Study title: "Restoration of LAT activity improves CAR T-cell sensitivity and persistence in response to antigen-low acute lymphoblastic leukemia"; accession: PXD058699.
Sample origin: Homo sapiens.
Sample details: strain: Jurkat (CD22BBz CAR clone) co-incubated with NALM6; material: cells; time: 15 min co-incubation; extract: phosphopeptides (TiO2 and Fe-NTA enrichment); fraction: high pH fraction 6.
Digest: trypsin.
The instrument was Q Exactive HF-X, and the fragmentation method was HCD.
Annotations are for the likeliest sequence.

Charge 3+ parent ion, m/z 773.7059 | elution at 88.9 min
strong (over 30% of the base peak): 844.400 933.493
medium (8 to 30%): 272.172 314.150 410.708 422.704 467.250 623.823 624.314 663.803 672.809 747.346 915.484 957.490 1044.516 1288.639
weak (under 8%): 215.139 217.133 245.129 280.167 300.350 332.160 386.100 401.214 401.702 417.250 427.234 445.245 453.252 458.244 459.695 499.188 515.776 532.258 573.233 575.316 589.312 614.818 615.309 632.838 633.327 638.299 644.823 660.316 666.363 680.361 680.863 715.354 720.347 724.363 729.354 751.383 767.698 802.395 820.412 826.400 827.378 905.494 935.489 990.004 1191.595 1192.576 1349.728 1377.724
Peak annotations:
- a_2, 215.139
- int. PF-CO, 217.133
- int. PF, 245.129
- y_2, 272.172
- int. PFS-H2O, 314.150
- int. PFS, 332.160
- y_3, 401.214
- b_7-H3PO4^2+, 410.708
- y_7^2+, 422.704
- int. LPFS, 445.245
- b_7^2+, 459.695
- b_8-H3PO4^2+, 467.250
- b_9-H3PO4^2+, 515.776
- y_4, 532.258
- int. PSQME, 573.233
- b_10-H3PO4^2+, 589.312
- b_10^2+, 638.299
- y_11^2+, 644.823
- y_5, 660.316
- b_11-H2O^2+, 672.809
- b_12-H2O^2+, 729.354
- y_6, 747.346
- b_6, 751.383
- parent-H2O^3+, 767.698
- b_7-H3PO4, 820.412
- y_7-NH3, 827.378
- y_7, 844.400
- b_8-H3PO4, 933.493
- y_8, 957.490
- y_17-H3PO4^2+, 990.004
- y_9, 1044.516
- y_10, 1191.595
- y_11, 1288.639
- b_12-H3PO4, 1377.724
Possible sequences: {"ELTNRHS[+79.9663]LPFSLPSQMEPR": "90%", "ELT[+79.9663]NRHSLPFSLPSQMEPR": "5%"}
These differ only in where the modification sits.
Mods: phosphorylation on S7
Cleavages seen: 12 of 18
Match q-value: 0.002
Organism: Homo sapiens
Precursor neutral mass: 2318.096 Da